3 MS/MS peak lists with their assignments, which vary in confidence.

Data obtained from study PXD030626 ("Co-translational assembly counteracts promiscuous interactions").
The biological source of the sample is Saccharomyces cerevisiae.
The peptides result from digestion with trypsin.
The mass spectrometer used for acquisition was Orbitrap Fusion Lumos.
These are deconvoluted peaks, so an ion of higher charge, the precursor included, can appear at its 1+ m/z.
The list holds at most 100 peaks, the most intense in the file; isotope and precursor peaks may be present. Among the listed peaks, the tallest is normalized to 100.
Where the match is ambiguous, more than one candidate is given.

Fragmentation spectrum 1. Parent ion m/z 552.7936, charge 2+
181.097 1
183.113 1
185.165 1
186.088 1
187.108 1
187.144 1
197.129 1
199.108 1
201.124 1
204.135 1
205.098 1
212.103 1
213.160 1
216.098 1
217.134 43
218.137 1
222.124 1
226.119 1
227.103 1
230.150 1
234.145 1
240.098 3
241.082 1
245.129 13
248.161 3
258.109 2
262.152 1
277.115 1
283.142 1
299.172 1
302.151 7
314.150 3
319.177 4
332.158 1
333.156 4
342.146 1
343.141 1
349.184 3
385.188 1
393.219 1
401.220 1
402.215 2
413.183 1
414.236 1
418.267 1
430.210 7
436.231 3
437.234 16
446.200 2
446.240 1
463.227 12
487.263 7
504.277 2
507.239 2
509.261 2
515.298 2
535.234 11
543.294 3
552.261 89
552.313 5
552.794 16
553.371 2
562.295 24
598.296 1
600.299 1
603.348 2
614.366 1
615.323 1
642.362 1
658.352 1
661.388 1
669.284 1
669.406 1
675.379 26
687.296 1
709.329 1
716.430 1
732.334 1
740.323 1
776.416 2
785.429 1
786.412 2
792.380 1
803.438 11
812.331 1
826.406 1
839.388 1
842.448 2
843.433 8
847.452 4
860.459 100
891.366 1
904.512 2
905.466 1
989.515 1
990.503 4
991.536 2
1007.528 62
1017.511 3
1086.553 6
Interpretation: PFGQLVNSSR (prob. 99%)
Precursor error: +0.3 ppm | Protein: Coatomer subunit gamma (SEC21, P32074)
Assignments:
mz,ion
262.152,y2
349.184,y3
463.227,y4
562.295,y5
675.379,y6
803.438,y7
860.459,y8
1007.528,y9
245.129,b2
302.151,b3
430.210,b4
543.294,b5
642.362,b6
843.433,b8
332.158,y3-NH3
446.200,y4-NH3
658.352,y6-NH3
785.429,y7-H2O
786.412,y7-NH3
393.219,y7-H2O²⁺
842.448,y8-H2O
989.515,y9-H2O
990.503,y9-NH3
413.183,b4-NH3
826.406,b8-NH3
217.134,a2
402.215,a4
515.298,a5
614.366,a6
552.794,prec²⁺
185.165,internal-LV-CO
186.088,internal-GQ
205.098,internal-FG
213.160,internal-LV
299.172,internal-GQL
333.156,internal-FGQ
414.236,internal-LVNS
446.240,internal-FGQL
218.137,a2+i

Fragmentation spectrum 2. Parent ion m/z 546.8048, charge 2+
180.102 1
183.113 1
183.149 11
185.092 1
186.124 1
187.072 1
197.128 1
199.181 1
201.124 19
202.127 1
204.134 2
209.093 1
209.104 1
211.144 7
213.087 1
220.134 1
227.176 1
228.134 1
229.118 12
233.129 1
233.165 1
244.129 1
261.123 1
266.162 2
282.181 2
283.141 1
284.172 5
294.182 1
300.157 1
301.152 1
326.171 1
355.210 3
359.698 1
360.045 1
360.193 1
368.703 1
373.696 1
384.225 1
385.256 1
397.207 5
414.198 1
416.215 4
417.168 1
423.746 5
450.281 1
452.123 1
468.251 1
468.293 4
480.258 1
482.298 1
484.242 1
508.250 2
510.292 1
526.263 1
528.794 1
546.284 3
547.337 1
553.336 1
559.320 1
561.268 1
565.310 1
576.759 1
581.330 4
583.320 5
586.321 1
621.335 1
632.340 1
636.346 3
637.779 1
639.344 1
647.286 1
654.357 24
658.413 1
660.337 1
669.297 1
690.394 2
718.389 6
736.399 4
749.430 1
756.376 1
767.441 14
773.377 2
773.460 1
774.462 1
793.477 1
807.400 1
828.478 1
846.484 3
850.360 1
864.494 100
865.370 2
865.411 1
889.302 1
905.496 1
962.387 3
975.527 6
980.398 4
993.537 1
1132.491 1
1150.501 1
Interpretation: VEPLADIAHK (prob. 99%)
Precursor error: -2.3 ppm | Protein: Acetyl-CoA carboxylase (ACC1, Q00955)
Assignments:
mz,ion
284.172,y2
355.210,y3
468.293,y4
583.320,y5
654.357,y6
767.441,y7
384.225,y7²⁺
864.494,y8
993.537,y9
229.118,b2
326.171,b3
510.292,b5
266.162,y2-H2O
450.281,y4-H2O
565.310,y5-H2O
636.346,y6-H2O
749.430,y7-H2O
846.484,y8-H2O
423.746,y8-H2O²⁺
975.527,y9-H2O
201.124,a2
482.298,a5
183.149,internal-PL-CO
187.072,internal-AD
209.104,internal-AH
211.144,internal-PL
282.181,internal-PLA
300.157,internal-LAD
397.207,internal-PLAD
581.330,internal-PLADIA
202.127,a2+i

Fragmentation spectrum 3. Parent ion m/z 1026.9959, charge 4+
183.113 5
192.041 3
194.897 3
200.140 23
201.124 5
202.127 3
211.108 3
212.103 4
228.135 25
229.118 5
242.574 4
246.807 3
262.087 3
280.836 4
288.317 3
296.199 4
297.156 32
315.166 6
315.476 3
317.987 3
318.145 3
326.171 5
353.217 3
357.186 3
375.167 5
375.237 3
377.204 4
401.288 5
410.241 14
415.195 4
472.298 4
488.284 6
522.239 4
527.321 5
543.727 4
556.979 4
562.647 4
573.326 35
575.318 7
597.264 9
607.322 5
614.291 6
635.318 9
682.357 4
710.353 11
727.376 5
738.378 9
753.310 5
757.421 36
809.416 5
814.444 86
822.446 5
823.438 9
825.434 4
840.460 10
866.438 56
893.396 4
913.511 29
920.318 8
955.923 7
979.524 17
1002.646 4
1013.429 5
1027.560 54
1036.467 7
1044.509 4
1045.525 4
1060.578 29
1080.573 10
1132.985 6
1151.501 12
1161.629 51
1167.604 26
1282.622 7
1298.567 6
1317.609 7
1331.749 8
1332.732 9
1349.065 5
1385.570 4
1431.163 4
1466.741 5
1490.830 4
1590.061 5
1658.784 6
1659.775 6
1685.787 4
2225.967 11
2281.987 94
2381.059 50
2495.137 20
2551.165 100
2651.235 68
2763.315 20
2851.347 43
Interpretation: QTNAQAIIPGYGFLSENADFSDACTSAGITFVGPSGDIIR picked at isotope +1 (prob. 80%); else QTNAQAIIPGYGFLSEN[+0.9840]ADFSDACTSAGITFVGPSGDIIR (prob. 5%)
A deamidated peptide is hard to tell from a heavier isotope of the unmodified one.
Protein: Urea amidolyase (DUR1,2, P32528)
Assignments under the best match:
mz,ion
401.288,y3
757.421,y7
814.444,y8
913.511,y9
1060.578,y10
1161.629,y11
415.195,b4
614.291,b6
727.376,b7
840.460,b8
212.103,b2-H2O
597.264,b6-NH3
710.353,b7-NH3
822.446,b8-H2O
823.438,b8-NH3
318.145,internal-PGY
375.167,internal-PGYG
522.239,internal-PGYGF
635.318,internal-PGYGFL